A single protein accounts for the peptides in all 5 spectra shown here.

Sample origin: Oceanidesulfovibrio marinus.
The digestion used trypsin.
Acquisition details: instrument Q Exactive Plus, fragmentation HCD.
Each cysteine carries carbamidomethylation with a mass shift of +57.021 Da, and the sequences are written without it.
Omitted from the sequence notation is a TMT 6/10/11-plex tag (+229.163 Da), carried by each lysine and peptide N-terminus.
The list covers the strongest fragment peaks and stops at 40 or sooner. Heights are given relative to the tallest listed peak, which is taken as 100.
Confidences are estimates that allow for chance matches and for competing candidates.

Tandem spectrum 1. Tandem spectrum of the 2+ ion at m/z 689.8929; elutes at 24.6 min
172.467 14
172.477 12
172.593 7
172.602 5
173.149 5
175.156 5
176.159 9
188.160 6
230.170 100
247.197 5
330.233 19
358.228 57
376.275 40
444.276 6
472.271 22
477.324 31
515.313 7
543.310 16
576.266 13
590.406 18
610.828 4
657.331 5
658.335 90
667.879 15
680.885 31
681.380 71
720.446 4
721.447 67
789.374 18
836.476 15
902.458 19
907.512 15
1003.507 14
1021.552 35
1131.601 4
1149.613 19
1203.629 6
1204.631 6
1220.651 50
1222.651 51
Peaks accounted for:
| m/z | ion |
|---|---|
| 230.170 | tag ion |
| 330.233 | a1 |
| 358.228 | b1 |
| 376.275 | y1 |
| 444.276 | a2 |
| 472.271 | b2 |
| 477.324 | y2 |
| 515.313 | a3 |
| 543.310 | b3 |
| 590.406 | y3 |
| 658.335 | b4 |
| 680.885 | prec-H2O++ |
| 681.380 | prec-NH3++ |
| 721.447 | y4 |
| 789.374 | b5 |
| 836.476 | y5 |
| 902.458 | b6 |
| 907.512 | y6 |
| 1003.507 | b7 |
| 1021.552 | y7 |
Call: QNADMLTK [0.99]

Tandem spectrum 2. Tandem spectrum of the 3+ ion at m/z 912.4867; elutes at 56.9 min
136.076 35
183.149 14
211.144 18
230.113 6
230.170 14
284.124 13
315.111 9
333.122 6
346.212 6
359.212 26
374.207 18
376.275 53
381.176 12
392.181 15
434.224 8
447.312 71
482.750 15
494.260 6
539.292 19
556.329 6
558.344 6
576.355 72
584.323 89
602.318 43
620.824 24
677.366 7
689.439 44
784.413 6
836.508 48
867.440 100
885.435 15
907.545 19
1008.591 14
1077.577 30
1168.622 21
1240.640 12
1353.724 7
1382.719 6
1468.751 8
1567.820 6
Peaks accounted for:
| m/z | ion |
|---|---|
| 136.076 | Y immonium |
| 183.149 | int. PL-CO |
| 211.144 | int. PL |
| 230.170 | tag ion |
| 284.124 | int. PGE |
| 315.111 | int. CTA-H2O |
| 333.122 | int. CTA |
| 359.212 | b1 |
| 374.207 | int. PLY |
| 376.275 | y1 |
| 381.176 | int. PGEP |
| 392.181 | int. YLD |
| 447.312 | y2 |
| 494.260 | int. PGEPL |
| 556.329 | a4 |
| 558.344 | y3-H2O |
| 576.355 | y3 |
| 584.323 | b4 |
| 602.318 | int. PLYLD |
| 689.439 | y4 |
| 836.508 | y5 |
| 867.440 | b7 |
| 907.545 | y6 |
| 1008.591 | y7 |
| 1077.577 | b9 |
| 1168.622 | y8 |
| 1240.640 | b10 |
| 1353.724 | b11 |
| 1382.719 | y10 |
| 1468.751 | b12 |
| 1567.820 | b13 |
Call: EPGAPGEPLYLDVCTAFLEAK [0.99]

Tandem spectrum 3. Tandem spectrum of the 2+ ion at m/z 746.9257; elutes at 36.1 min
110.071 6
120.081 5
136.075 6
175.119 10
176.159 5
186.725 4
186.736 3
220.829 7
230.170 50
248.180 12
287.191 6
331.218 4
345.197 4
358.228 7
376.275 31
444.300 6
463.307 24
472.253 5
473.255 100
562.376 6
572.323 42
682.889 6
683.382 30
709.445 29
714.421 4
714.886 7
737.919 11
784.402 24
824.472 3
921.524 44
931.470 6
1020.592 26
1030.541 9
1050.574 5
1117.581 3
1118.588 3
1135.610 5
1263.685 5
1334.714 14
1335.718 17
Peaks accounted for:
| m/z | ion |
|---|---|
| 120.081 | F immonium |
| 230.170 | tag ion |
| 287.191 | b1 |
| 358.228 | b2 |
| 376.275 | y1 |
| 463.307 | y2 |
| 473.255 | b3 |
| 562.376 | y3 |
| 572.323 | b4 |
| 709.445 | y4 |
| 737.919 | prec-H2O++ |
| 784.402 | b6 |
| 824.472 | y5 |
| 921.524 | y6 |
| 931.470 | b7 |
| 1020.592 | y7 |
| 1030.541 | b8 |
| 1117.581 | b9 |
| 1118.588 | y8-NH3 |
| 1135.610 | y8 |
Call: GADVPDFVSK [0.99]

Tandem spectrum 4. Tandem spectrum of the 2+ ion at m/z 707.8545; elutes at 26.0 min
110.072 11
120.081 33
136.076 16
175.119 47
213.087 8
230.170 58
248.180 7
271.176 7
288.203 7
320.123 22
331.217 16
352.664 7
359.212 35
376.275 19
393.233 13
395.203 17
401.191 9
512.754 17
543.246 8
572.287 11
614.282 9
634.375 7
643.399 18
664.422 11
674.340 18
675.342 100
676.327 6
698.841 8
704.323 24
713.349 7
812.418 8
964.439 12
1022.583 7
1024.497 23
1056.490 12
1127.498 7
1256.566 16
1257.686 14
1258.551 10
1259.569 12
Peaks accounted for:
| m/z | ion |
|---|---|
| 136.076 | Y immonium |
| 175.119 | y1 |
| 230.170 | tag ion |
| 271.176 | y2-NH3 |
| 288.203 | y2 |
| 331.217 | a1 |
| 359.212 | b1 |
| 676.327 | a4 |
| 698.841 | prec-H2O++ |
| 704.323 | b4 |
| 964.439 | b6 |
| 1056.490 | y8 |
| 1127.498 | b7 |
Call: EACNPYYLR [0.99]

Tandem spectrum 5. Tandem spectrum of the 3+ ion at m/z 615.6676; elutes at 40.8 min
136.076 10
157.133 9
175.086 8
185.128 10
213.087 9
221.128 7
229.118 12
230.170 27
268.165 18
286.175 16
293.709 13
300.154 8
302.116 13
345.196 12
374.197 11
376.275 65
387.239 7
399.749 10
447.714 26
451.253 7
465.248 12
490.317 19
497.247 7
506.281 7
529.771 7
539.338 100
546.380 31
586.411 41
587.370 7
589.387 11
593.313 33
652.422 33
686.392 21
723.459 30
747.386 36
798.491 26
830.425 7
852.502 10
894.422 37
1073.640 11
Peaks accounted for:
| m/z | ion |
|---|---|
| 136.076 | Y immonium |
| 157.133 | int. AI-CO |
| 185.128 | int. AI |
| 229.118 | int. VE |
| 230.170 | tag ion |
| 300.154 | int. VEA |
| 302.116 | int. PGM(+15.99) |
| 376.275 | y1 |
| 506.281 | b2 |
| 539.338 | y2 |
| 593.313 | b3 |
| 652.422 | y3 |
| 723.459 | y4 |
| 747.386 | b5 |
| 830.425 | b6-CH4SO |
| 852.502 | y5 |
| 894.422 | b6 |
Call: EFSPGM(+15.99)VEAIYK [0.99]

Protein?
Pyruvate:ferredoxin oxidoreductase (nifJ, A0ABX6NC80).

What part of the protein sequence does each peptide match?
EACNPYYLR (230-238), EPGAPGEPLYLDVCTAFLEAK (332-352), EFSPGMVEAIYK (368-379), GADVPDFVSK (629-638), QNADMLTK (951-958).

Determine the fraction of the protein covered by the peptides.
60/1219 residues (5%).